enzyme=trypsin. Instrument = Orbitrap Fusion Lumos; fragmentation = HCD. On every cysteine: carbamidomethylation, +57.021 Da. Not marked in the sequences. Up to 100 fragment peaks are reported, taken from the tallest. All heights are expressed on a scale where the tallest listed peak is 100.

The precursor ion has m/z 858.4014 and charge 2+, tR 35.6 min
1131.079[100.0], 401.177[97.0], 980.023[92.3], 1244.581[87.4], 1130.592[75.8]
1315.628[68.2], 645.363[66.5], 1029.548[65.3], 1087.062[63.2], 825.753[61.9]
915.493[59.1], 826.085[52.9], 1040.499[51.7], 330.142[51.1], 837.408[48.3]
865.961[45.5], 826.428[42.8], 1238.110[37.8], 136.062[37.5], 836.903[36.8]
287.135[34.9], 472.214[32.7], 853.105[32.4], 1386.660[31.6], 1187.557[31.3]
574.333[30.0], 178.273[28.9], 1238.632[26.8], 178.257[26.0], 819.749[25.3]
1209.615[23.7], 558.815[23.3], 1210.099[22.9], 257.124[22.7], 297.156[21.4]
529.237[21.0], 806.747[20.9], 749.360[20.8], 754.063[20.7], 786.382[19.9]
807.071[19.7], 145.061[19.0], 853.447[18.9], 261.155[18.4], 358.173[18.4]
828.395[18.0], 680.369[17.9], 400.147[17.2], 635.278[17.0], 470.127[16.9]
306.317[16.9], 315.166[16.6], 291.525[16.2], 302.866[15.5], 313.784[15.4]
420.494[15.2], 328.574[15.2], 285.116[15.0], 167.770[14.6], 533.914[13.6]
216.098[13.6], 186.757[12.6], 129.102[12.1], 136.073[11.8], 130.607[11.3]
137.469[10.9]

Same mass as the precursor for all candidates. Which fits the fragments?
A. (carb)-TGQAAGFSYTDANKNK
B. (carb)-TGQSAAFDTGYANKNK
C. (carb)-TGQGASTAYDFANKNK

A = (carb)-TGQAAGFSYTDANKNK. The matched b and y ions number 13 for A, 6 for B and 6 for C.

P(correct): 85%
What each peak is: {"261.155": "y2", "574.333": "y5", "1040.499": "y9", "1187.557": "y10", "1244.581": "y11", "1315.628": "y12", "1386.660": "y13", "786.382": "y15 2+", "145.061": "b1", "330.142": "b3", "401.177": "b4", "472.214": "b5", "529.237": "b6", "129.102": "y1-H2O", "749.360": "y14-NH3 2+", "257.124": "int(GQA)", "136.073": "immonium Y"}